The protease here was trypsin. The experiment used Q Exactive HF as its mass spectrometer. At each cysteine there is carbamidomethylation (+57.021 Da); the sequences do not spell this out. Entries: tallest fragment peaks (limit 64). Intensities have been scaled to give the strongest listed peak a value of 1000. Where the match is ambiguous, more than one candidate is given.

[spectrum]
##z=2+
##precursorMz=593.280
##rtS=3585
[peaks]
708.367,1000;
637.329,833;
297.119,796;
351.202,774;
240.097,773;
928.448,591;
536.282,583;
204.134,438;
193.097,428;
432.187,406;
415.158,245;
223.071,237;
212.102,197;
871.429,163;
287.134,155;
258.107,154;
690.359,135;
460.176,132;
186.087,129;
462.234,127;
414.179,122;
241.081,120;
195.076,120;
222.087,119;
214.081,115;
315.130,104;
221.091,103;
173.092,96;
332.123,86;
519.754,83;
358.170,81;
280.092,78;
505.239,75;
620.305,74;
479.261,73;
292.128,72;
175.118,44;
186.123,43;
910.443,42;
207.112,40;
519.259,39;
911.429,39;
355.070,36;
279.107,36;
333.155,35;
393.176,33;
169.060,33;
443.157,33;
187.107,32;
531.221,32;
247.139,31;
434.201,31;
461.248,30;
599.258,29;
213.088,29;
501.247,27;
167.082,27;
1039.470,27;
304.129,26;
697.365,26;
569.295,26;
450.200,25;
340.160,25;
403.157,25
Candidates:
1. EQGYATGQFGK (very strong, 99%)
Modified residues: none
Share of listed intensity explained: 77%
Bonds covered: 8 of 10
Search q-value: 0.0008
Residues whose order the peaks leave open: E1-Q2, G10-K11
Ion assignments: 173.092 (internal-AT); 186.087 (internal-QG); 186.123 (y2-H2O); 187.107 (y2-NH3); 193.097 (internal-GY-CO); 204.134 (y2); 221.091 (internal-GY); 240.097 (b2-H2O); 241.081 (b2-NH3); 258.107 (b2); 287.134 (a3); 292.128 (internal-GYA); 297.119 (b3-H2O); 315.130 (b3); 333.155 (internal-GQF); 351.202 (y3); 358.170 (internal-ATGQ); 393.176 (internal-GYAT); 434.201 (internal-TGQF); 461.248 (y4-H2O); 462.234 (y4-NH3); 479.261 (y4); 519.259 (y5-NH3); 519.754 (y10-H2O++); 531.221 (b5-H2O); 536.282 (y5); 620.305 (y6-NH3); 637.329 (y6); 690.359 (y7-H2O); 708.367 (y7); 871.429 (y8); 910.443 (y9-H2O); 911.429 (y9-NH3); 928.448 (y9)